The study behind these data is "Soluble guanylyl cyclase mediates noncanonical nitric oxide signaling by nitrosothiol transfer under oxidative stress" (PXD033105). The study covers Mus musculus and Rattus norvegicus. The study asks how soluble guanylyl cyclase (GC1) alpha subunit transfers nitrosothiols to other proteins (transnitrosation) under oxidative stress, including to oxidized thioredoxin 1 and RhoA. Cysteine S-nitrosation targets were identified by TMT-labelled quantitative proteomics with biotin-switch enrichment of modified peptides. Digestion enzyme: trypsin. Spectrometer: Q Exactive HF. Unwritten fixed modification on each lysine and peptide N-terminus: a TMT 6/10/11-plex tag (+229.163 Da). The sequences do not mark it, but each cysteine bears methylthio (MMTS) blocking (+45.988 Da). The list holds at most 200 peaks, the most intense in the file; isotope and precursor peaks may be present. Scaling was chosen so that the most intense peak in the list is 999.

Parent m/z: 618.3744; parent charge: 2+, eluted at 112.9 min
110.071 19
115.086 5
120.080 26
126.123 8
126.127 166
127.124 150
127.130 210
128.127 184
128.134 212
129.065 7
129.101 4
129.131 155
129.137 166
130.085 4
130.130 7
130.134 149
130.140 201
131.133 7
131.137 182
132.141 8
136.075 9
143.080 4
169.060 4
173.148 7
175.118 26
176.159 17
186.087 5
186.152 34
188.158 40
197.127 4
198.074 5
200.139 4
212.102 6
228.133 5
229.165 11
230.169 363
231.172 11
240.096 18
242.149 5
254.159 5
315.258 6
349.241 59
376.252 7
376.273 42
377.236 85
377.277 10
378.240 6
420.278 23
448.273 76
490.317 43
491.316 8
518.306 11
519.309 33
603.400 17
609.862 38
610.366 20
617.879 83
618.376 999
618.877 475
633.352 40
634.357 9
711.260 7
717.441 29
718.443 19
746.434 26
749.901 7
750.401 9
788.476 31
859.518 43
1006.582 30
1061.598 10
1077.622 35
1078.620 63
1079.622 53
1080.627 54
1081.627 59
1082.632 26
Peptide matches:
* FAANINK (99%)
Monoisotopic mass: 1234.7440 Da
Explained intensity: 86%
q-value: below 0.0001
Observed mass: 1234.734 Da
Order taken from the database: none
Fragment annotation:
int(AA-CO) 115.086
immonium F 120.080
reporter ion 126.123
reporter ion 126.127
reporter ion 127.124
reporter ion 127.130
reporter ion 128.127
reporter ion 128.134
reporter ion 129.131
reporter ion 129.137
reporter ion 130.130
reporter ion 130.134
reporter ion 130.140
reporter ion 131.133
reporter ion 131.137
reporter ion M+1 132.141
int(AA) 143.080
int(AN) 186.087
int(NI-CO) 200.139
int(NI) 228.133
cleaved tag 230.169
cleaved tag M+1 231.172
a(1) 349.241
y(1) 376.273
b(1) 377.236
y(1) M+1 377.277
b(1) M+1 378.240
a(2) 420.278
b(2) 448.273
y(2) 490.317
y(2) M+1 491.316
b(3) 519.309
y(3) 603.400
precursor-NH3 2+ 609.862
precursor-NH3 2+ M+1 610.366
precursor 2+ 618.376
precursor 2+ M+1 618.877
b(4) 633.352
b(4) M+1 634.357
y(4) 717.441
a(5) 718.443
b(5) 746.434
y(5) 788.476
y(6) 859.518